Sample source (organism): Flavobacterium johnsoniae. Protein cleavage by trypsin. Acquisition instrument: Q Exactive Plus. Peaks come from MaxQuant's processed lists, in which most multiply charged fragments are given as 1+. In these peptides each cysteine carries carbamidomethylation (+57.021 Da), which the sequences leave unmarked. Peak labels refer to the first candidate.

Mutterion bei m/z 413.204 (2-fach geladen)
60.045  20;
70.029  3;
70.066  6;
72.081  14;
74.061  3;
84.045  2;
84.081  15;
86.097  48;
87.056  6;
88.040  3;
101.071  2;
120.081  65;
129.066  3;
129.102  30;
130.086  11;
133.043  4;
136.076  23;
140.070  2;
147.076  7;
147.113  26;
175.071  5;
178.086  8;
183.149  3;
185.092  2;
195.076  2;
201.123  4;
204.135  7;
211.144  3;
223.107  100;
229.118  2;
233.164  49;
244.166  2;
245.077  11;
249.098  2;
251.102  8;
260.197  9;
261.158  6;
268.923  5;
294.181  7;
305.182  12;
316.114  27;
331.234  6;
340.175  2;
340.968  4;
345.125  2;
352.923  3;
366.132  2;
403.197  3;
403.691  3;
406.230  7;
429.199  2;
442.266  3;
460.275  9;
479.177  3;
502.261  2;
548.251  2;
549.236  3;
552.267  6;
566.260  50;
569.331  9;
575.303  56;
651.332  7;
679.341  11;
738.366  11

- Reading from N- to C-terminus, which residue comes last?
  Lysine, K.

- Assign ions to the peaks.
  60.045 a_1, 84.045 Imm-E-H2O, 84.081 Imm-K-NH3, 86.097 Imm-L/I, 88.040 Imm-D, 129.102 y_1-H2O, 130.086 y_1-NH3, 136.076 Imm-Y, 147.113 y_1, 223.107 a_2, 245.077 int. DE, 251.102 b_2, 260.197 y_2, 316.114 int. DEA, 331.234 y_3, 366.132 b_3, 429.199 int. DEAI, 442.266 y_4-H2O, 460.275 y_4, 479.177 int. YDEA, 575.303 y_5, 738.366 y_6

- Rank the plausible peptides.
  1. SYDEAIK: confident

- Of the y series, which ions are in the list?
  y1, y2, y3, y4, y5 and y6.

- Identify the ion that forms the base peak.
  You are looking at a_2 at m/z 223.107, which corresponds to the first 2 residues (SY), charge 1+, minus CO.